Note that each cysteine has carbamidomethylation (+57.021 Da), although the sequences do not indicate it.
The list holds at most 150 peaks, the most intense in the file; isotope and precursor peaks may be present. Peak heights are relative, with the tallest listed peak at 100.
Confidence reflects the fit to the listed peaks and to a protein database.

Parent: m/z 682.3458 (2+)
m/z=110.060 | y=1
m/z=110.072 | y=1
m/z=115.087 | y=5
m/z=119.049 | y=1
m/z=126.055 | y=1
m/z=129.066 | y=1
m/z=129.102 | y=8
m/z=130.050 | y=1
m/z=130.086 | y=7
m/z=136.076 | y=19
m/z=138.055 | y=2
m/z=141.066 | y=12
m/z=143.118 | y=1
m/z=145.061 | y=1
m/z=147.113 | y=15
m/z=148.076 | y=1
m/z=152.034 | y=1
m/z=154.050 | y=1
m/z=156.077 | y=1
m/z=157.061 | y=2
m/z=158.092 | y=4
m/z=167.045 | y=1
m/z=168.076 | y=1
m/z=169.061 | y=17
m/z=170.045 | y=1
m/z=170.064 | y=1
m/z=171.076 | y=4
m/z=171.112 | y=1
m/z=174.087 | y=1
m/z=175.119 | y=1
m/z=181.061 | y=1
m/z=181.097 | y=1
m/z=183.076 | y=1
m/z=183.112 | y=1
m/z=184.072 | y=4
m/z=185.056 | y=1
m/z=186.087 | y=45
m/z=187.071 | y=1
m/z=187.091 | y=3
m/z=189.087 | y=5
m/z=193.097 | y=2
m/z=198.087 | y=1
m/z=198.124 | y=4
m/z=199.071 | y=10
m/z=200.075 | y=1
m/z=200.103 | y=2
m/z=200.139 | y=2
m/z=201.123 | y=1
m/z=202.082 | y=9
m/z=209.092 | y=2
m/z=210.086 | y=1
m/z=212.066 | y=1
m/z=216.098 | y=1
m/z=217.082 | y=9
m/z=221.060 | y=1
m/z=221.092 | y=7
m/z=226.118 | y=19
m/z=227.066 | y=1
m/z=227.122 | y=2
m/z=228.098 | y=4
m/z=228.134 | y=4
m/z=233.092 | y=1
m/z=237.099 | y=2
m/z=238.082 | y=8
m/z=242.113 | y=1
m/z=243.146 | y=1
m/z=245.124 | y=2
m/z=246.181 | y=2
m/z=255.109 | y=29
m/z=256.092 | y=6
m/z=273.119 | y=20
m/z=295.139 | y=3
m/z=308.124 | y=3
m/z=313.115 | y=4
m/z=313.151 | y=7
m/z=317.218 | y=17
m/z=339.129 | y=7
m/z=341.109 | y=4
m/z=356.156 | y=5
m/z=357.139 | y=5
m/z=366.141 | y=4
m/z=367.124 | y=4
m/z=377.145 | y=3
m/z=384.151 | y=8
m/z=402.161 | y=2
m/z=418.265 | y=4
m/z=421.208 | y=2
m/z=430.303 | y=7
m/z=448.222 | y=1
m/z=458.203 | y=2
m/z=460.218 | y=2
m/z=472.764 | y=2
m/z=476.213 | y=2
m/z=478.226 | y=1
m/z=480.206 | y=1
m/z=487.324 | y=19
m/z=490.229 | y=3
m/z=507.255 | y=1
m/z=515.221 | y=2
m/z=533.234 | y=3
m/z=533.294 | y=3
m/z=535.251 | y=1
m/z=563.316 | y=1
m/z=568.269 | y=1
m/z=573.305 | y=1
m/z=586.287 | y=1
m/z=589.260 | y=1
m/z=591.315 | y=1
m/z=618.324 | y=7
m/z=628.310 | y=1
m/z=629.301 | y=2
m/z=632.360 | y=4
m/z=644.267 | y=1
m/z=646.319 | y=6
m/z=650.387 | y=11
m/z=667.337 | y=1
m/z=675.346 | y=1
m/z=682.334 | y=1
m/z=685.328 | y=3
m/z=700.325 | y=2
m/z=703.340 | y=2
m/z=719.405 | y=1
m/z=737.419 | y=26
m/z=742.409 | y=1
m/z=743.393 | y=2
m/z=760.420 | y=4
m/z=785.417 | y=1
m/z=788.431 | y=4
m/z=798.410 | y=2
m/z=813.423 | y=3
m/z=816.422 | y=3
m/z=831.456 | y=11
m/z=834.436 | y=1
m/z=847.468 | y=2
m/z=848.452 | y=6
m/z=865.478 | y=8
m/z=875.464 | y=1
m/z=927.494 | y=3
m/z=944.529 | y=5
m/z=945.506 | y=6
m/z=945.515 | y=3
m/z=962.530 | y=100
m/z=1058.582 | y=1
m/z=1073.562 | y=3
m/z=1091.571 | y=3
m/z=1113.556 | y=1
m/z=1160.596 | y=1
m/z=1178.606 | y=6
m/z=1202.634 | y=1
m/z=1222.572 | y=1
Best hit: ANSEPQSYGIGLK
Estimated confidence: 0.99
Also possible: n/a
Modified residues: none
Error: -0.7 ppm
Backbone bonds with an ion: 10 of 12
Precursor neutral mass: 1362.677 Da
Assignments:
- y9, 962.530
- b2, 186.087
- b3-H2O, 255.109
- y7, 737.419
- b3, 273.119
- PQ internal, 226.118
- imm. Y, 136.076
- y5, 487.324
- b2-NH3, 169.061
- y3, 317.218
- y1, 147.113
- y6, 650.387
- SE-H2O internal, 199.071
- SE internal, 217.082
- NS internal, 202.082
- y1-H2O, 129.102
- y8, 865.478
- b4-H2O, 384.151
- PQS internal, 313.151
- y4, 430.303
- YG internal, 221.092
- y1-NH3, 130.086
- y11, 1178.606
- y9-NH3, 945.506
- b3-NH3, 256.092
- PQSYGI internal, 646.319
- y8-NH3, 848.452
- SE-CO internal, 189.087
- PQ-CO internal, 198.124
- a2, 158.092
- GIG internal, 228.134
- NS-H2O internal, 184.072
- PQS-H2O internal, 295.139
- SYG internal, 308.124
- y10, 1091.571
- y10-H2O, 1073.562
- PQSYG internal, 533.234
- b2 M+1, 187.091
- y8-H2O, 847.468
- YG-CO internal, 193.097
- PQSY internal, 476.213
- b4, 402.161
- a3, 245.124
- PQ internal M+1, 227.122
- SYGI internal, 421.208
- y9-H2O++, 472.764
- y7-H2O, 719.405
- GI-CO internal, 143.118
- NS-CO internal, 174.087
- GI internal, 171.112
- b2-NH3 M+1, 170.064
- y11-H2O, 1160.596
- QS internal, 216.098
- QS-H2O internal, 198.087
- b2-H2O, 168.076
- SE-H2O internal M+1, 200.075

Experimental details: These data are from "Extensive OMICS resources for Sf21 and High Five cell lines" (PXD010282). Organisms in this study: Spodoptera frugiperda and Trichoplusia ni. Peptides were generated by digestion with trypsin. Fragment m/z values are singly charged equivalents where a charge could be assigned, and as recorded otherwise.